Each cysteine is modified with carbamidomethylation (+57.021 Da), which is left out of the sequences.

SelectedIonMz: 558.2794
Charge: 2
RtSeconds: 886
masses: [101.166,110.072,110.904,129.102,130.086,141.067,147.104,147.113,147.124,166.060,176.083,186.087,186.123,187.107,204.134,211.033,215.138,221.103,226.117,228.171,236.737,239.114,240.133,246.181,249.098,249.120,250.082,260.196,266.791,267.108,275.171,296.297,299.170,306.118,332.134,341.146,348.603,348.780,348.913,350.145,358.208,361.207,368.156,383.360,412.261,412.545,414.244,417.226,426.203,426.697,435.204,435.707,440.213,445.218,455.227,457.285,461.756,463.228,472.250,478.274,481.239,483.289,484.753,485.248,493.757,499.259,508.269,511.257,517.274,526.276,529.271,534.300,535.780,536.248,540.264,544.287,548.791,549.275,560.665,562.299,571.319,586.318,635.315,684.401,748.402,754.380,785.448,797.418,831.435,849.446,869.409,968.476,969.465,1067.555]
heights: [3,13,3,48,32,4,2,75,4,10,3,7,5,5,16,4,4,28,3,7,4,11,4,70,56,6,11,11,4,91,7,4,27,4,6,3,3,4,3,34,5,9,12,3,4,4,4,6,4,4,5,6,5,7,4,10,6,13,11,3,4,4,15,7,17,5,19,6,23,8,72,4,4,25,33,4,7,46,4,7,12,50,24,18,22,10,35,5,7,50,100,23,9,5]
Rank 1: EHTLVNM[Oxidation]AGK
ID confidence: almost certain
Mods: oxidation on M7 | Molecular formula: C46H78N14O16S | Theoretical neutral mass: 1114.5441 Da | Bonds covered: 8 of 9 | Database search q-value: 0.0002 | Protein match: carbonic anhydrase (AXG93_1865s1160, A0A176WG83) | Protein positions: 280-289 | Precursor neutral mass: 1114.544 Da
Fragment annotation:
267.108 b2
147.113 y1
249.098 b2-H2O
849.446 y8
129.102 y1-H2O
549.275 precursor-H2O^2
785.448 y8-CH4SO
350.145 b3-H2O
130.086 y1-NH3
536.248 y5
635.315 y6
748.402 y7
684.401 y7-CH4SO
493.757 y9^2
204.134 y2
484.753 y9-H2O^2
110.072 imm. H
463.228 b4-H2O
571.319 y6-CH4SO
368.156 b3
239.114 a2
472.250 y5-CH4SO
526.276 precursor-CH4SO^2
831.435 y8-H2O
485.248 y9-NH3^2
562.299 b5-H2O
275.171 y3
461.756 y9-CH4SO^2
187.107 y2-NH3
186.123 y2-H2O
358.208 y4-CH4SO
481.239 b4
215.138 int TL
Probable co-eluting peptide: GTVRDPQDVK/2 at m/z 557.80, with y2 246.181, y3 361.207, b4 414.244, b5 529.271, y5 586.318, b7 754.380, b8 869.409, b9 968.476

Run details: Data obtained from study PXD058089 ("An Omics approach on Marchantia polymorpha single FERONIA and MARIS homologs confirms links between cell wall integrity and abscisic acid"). The sample originates from Marchantia polymorpha. The sample: run type: fraction series; material: thallus with rhizoids; pooled conditions: Tak-1, Tak-2, Mpfer-1, Mpmri-1; extract: strong cation exchange fractionation; fraction: SCX fraction 6. The digest was prepared with trypsin. Recorded with HCD fragmentation (instrument: Q Exactive Plus).